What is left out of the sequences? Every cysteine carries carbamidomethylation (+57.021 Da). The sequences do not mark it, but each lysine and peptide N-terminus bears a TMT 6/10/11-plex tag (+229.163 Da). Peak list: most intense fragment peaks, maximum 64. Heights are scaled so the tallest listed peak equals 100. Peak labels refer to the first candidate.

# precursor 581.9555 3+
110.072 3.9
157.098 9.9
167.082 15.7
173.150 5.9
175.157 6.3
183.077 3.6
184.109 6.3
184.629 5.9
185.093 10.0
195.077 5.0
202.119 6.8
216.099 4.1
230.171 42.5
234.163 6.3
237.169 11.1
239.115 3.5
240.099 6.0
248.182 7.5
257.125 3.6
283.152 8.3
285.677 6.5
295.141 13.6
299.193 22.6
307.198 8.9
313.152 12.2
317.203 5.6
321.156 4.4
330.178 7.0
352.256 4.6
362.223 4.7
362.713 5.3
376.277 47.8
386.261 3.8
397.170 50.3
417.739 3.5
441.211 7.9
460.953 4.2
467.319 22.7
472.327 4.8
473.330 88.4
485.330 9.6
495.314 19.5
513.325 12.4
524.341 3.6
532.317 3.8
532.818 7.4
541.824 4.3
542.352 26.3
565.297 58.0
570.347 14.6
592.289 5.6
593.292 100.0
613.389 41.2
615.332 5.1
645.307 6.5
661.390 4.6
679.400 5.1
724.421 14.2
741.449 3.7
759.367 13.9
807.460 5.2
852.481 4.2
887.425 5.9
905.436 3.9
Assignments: b3 at 593.29; y2 at 473.33; a3 at 565.30; b1 at 397.17; y1 at 376.28; tag ion at 230.17; y4-98 at 613.39; y3-98 at 542.35; b3-98 at 495.31; internal PS-18 at 167.08; b5-18 at 759.37; internal PSQ-18 at 295.14; internal PSQ at 313.15; y2^2 at 237.17; internal PS at 185.09; internal PS-28 at 157.10; y4-98^2 at 307.20; internal PSQQ at 441.21; b6-18 at 887.43; b6-98 at 807.46; b5-98 at 679.40; internal SQ at 216.10; b6 at 905.44; y5-98 at 741.45; internal QQ at 257.13
Assignment: S[Phospho]PVPSQQAS[Phospho]PK
Chance of being right: 98%
Mods: phosphorylation on S1 and phosphorylation on S9 | Calculated mass: 1742.8411 Da | Precursor error: +2.0 ppm | Intensity explained: 69% | Bonds covered: 5 of 10 | From protein: Protein piccolo (Pclo, Q9QYX7) | Location: 617-627 | Protein's organism: Mus musculus | Observed mass: 1742.845 Da

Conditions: The sample was sourced from Mus musculus. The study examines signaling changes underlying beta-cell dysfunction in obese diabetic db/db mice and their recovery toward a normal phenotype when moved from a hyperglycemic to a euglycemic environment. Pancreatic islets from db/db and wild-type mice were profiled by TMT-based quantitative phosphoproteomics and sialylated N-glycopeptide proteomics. Experimental condition: strain: C57BL/6J; material: pancreatic islets.